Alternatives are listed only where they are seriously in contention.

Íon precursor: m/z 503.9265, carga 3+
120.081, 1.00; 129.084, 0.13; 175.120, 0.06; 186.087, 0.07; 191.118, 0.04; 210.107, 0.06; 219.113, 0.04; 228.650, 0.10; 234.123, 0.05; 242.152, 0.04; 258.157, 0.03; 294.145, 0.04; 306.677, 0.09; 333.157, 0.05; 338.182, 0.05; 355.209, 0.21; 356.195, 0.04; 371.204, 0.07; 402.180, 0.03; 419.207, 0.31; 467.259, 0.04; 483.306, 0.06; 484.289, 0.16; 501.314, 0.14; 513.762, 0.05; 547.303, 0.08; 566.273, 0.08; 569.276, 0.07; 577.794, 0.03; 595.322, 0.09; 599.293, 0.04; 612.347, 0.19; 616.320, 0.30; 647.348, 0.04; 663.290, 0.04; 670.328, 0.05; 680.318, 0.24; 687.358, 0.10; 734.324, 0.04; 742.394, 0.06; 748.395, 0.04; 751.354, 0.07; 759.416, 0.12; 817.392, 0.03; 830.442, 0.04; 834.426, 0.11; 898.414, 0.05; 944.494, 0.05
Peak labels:
m/z 175.120: y1
m/z 419.207: y3
m/z 210.107: y3²⁺
m/z 566.273: y4
m/z 680.318: y5
m/z 751.354: y6
m/z 898.414: y7
m/z 129.084: b2²⁺
m/z 371.204: b3
m/z 484.289: b4
m/z 612.347: b5
m/z 306.677: b5²⁺
m/z 759.416: b6
m/z 944.494: b8
m/z 258.157: y2-CH4SO
m/z 355.209: y3-CH4SO
m/z 402.180: y3-NH3
m/z 616.320: y5-CH4SO
m/z 663.290: y5-NH3
m/z 687.358: y6-CH4SO
m/z 734.324: y6-NH3
m/z 834.426: y7-CH4SO
m/z 120.081: b2-H2O²⁺
m/z 467.259: b4-NH3
m/z 595.322: b5-NH3
m/z 742.394: b6-NH3
m/z 186.087: int AN
m/z 191.118: int FA-CO
m/z 219.113: int FA
m/z 242.152: int IQ
m/z 333.157: int FAN
m/z 356.195: int QNI
Best match: KQNIQFANFPM[Oxidation]R
Certainty: high, 99%
Modified residues: oxidation on M11
Monoisotopic mass: 1508.7558 Da
Share of listed intensity explained: 82%
Bond coverage: 9 of 11
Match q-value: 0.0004

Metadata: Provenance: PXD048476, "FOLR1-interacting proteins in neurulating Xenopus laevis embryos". Material from Xenopus laevis was analysed. Proteins were cut into peptides with trypsin. MS used: Q Exactive.